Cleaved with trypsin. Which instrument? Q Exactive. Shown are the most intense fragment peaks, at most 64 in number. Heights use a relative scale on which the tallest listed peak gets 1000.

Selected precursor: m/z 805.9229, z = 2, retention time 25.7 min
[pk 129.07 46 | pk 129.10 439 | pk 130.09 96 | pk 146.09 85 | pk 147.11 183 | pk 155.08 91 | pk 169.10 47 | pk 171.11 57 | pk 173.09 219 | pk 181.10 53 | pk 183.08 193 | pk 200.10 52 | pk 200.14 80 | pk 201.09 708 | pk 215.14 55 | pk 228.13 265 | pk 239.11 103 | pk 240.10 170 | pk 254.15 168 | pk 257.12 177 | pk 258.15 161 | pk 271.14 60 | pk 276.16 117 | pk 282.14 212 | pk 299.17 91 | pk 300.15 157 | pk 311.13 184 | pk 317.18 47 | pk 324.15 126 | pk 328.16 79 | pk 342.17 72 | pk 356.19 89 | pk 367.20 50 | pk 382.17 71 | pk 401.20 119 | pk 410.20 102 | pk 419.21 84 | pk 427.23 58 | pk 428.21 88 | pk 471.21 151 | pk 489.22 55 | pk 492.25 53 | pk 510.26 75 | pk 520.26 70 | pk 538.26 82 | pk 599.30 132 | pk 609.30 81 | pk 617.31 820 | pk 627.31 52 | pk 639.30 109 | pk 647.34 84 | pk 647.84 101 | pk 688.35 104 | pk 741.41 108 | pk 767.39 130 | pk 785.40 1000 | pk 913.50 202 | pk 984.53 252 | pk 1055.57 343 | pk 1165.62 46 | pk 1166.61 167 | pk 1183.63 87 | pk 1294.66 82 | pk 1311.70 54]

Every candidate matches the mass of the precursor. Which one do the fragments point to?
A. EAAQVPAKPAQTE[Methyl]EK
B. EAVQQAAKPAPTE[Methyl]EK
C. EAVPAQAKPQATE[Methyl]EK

Choice B, EAVQQAAKPAPTE[Methyl]EK. Looking at matched b and y ions, we get 6 for A, 17 for B and 8 for C.

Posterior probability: 90%
Fragment annotation:
y_1-H2O 129.10
y_1-NH3 130.09
y_1 147.11
internal-PA 169.10
internal-AV 171.11
a_2 173.09
b_2-H2O 183.08
internal-QA 200.10
internal-AK 200.14
b_2 201.09
internal-VQ 228.13
internal-QQ 257.12
y_2-H2O 258.15
internal-QAA 271.14
y_2 276.16
b_3-H2O 282.14
internal-AVQ 299.17
b_3 300.15
internal-PTE[Methyl]-H2O 324.15
internal-QQA 328.16
internal-PTE[Methyl] 342.17
internal-VQQ 356.19
internal-PAPT 367.20
y_3-H2O 401.20
b_4-H2O 410.20
y_3 419.21
internal-AVQQ 427.23
b_4 428.21
internal-PTE[Methyl]E 471.21
internal-PAPTE[Methyl] 510.26
y_4 520.26
b_5-H2O 538.26
y_5-H2O 599.30
b_6-H2O 609.30
y_5 617.31
b_6 627.31
internal-PAPTE[Methyl]E 639.30
y_12-H2O 2+ 647.34
y_12-NH3 2+ 647.84
y_6 688.35
y_14 2+ 741.41
y_7-H2O 767.39
y_7 785.40
y_8 913.50
y_9 984.53
y_10 1055.57
y_11-H2O 1165.62
y_11-NH3 1166.61
y_11 1183.63
y_12-NH3 1294.66
y_12 1311.70